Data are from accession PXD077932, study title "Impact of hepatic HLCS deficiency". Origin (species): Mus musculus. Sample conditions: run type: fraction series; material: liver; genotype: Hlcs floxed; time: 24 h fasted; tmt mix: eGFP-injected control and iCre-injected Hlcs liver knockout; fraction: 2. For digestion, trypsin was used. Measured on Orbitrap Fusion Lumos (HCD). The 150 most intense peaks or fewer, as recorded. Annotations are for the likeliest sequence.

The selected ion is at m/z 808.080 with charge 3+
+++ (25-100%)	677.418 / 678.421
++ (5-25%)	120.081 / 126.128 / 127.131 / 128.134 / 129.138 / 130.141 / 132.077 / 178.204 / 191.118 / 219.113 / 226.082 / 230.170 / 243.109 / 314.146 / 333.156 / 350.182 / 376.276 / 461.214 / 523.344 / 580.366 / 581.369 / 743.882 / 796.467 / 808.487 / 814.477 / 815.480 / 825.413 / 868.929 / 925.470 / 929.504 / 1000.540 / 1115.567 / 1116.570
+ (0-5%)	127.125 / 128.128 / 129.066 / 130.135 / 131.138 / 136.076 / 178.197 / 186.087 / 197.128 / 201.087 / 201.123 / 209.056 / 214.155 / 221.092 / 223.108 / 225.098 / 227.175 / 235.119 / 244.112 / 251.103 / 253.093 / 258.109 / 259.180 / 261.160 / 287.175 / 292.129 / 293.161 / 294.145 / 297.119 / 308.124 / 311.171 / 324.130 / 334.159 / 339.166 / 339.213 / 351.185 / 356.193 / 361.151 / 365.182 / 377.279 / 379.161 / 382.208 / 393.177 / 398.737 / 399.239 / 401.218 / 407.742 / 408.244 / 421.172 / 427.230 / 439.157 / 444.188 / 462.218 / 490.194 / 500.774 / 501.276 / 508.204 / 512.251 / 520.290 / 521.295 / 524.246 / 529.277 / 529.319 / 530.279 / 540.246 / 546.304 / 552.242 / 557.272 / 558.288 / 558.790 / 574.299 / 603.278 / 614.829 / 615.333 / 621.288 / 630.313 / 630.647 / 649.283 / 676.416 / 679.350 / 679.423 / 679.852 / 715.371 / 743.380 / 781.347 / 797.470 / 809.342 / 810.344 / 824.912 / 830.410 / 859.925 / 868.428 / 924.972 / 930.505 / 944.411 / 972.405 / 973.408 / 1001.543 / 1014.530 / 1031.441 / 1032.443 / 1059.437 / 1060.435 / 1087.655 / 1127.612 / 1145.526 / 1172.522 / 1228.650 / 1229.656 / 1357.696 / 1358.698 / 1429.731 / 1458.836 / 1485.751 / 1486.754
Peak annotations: 376.28 y1 +K[TMT6plex]; 523.34 y2 +F; 580.37 y3 +G; 677.42 y4 +P; 339.21 y4^2; 814.48 y5 +H; 407.74 y5^2; 929.50 y6 +D; 1000.54 y7 +A; 500.77 y7^2; 1115.57 y8 +D; 558.29 y8^2; 1228.65 y9 +L; 614.83 y9^2; 1357.70 y10 +E; 679.35 y10^2; 1485.75 y12 +GA; 743.38 y12^2; 824.91 y13^2 +Y; 868.43 y14^2 +S; 924.97 y15^2 +L; 219.11 b2 +FA; 333.16 b3 +N; 461.21 b4 +Q; 574.30 b5 +I; 444.19 b4-NH3; 557.27 b5-NH3; 191.12 a2; 546.30 a5; 129.07 internal GA; 186.09 internal AN; 201.09 internal AE; 201.12 internal LS; 221.09 internal YG; 223.11 internal SY-CO; 225.10 internal DH-CO; 227.18 internal IL; 235.12 internal HP; 243.11 internal NQ; 251.10 internal SY; 253.09 internal DH; 258.11 internal GAE; 292.13 internal YGA; 308.12 internal SYG; 314.15 internal ANQ; 324.13 internal ADH; 356.19 internal NQI; 379.16 internal SYGA; 421.17 internal YGAE; 427.23 internal ANQI; 439.16 internal DADH; 120.08 immonium F; 136.08 immonium Y; 230.17 tag ion; 126.13 reporter; 127.13 reporter; 127.13 reporter; 128.13 reporter; 128.13 reporter; 129.14 reporter; 130.14 reporter; 130.14 reporter; 131.14 reporter; 244.11 internal NQ 13C; 334.16 b3 13C; 377.28 y1 13C; 408.24 y5^2 13C; 462.22 b4 13C; 501.28 y7^2 13C; 558.79 y8^2 13C; 581.37 y3 13C; 615.33 y9^2 13C; 678.42 y4 13C; 679.42 y4 13C2; 679.85 y10^2 13C; 743.88 y12^2 13C; 815.48 y5 13C; 868.93 y14^2 13C; 930.51 y6 13C; 1001.54 y7 13C; 1116.57 y8 13C; 1229.66 y9 13C; 1358.70 y10 13C; 1486.75 y12 13C
Best hit: FANQILSYGAELDADHPGFK[TMT6plex] (confidence 99%)
Calculated mass: 2421.2168 Da | Intensity explained: 73% | Protein match: Phenylalanine-4-hydroxylase (Pah, P16331) | Order not fixed by the main ion series: F1-A2, G9-A10